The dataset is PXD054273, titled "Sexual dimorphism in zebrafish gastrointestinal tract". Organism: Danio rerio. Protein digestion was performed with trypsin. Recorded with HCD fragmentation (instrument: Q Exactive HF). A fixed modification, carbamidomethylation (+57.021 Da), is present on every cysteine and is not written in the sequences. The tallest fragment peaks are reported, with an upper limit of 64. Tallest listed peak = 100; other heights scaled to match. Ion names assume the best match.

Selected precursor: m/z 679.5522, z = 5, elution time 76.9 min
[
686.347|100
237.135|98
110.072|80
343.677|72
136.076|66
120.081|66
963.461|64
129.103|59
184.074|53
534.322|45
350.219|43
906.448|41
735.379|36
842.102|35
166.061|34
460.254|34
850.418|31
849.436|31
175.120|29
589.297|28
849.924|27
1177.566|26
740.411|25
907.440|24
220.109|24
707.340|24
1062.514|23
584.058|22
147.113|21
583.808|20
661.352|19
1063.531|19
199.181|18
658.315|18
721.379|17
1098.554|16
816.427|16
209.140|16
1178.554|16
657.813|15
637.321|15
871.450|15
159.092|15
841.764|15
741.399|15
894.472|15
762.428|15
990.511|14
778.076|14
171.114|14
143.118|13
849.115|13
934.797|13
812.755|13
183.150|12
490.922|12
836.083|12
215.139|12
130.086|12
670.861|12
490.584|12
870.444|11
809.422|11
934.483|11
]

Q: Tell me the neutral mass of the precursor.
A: 3392.725 Da; that is (m/z − 1.00728) times 5.

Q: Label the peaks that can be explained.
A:
y1: 175.120
y4: 460.254
y5: 589.297
y6: 686.347
y6++: 343.677
y8: 906.448
y9: 963.461
y10: 1062.514
y11: 1177.566
y12++: 657.813
y13++: 707.340
y16++: 849.924
y23+++: 809.422
y24+++: 841.764
y26+++: 934.483
b2: 237.135
b3: 350.219
b7: 740.411
b8: 871.450
b14++: 735.379
b14+++: 490.584
b22+++: 778.076
b25+++: 849.115
a2: 209.140
int LG-CO: 143.118
int LG: 171.114
Imm-H: 110.072
Imm-F: 120.081
Imm-Y: 136.076
b14+++ 13C: 490.922
y12++ 13C: 658.315
y24+++ 13C: 842.102

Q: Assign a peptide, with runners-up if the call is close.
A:
1. VHLGSVFMPHGLGHLLGIDVHDVGGYPEGVER (0.99)

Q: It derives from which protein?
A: Xaa-Pro dipeptidase (pepd, Q7SXT5), residues 358 to 389.

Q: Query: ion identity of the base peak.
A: The peak at m/z 686.347 belongs to y6, i.e. the last 6 residues (PEGVER), charge 1+.

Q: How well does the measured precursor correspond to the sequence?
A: Theoretical m/z 679.5490; mass error +4.7 ppm.